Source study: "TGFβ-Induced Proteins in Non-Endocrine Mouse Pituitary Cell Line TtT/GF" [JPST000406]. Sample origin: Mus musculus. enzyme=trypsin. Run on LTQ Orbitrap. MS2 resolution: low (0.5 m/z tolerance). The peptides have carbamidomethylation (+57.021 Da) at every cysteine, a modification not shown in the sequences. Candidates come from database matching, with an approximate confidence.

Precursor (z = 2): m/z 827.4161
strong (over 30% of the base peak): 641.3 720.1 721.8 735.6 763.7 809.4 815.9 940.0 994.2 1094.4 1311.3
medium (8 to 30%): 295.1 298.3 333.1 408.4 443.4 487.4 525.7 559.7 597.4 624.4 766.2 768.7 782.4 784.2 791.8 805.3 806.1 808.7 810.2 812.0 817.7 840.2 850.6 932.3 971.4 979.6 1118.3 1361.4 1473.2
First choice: TITMLDEQGEQLNR[Label:13C(6)], 0.99
Modified residues: a heavy SILAC label on R14
Error: +2.5 ppm
Intensity explained: 21%
Bonds covered: 7 of 13
Protein: Synaptosomal-associated protein 23 (Snap23, O09044)
Precursor neutral mass: 1652.818 Da
Order not fixed by the main ion series: T1-I2, T3-L5, E7-Q8, G9-E10, N13-R14
Fragment matches:
mz,ion
295.1,y2
298.3,b3-H2O
408.4,y3
720.1,y12++
932.3,b8
971.4,b9-H2O
979.6,y8
1094.4,y9
1118.3,b10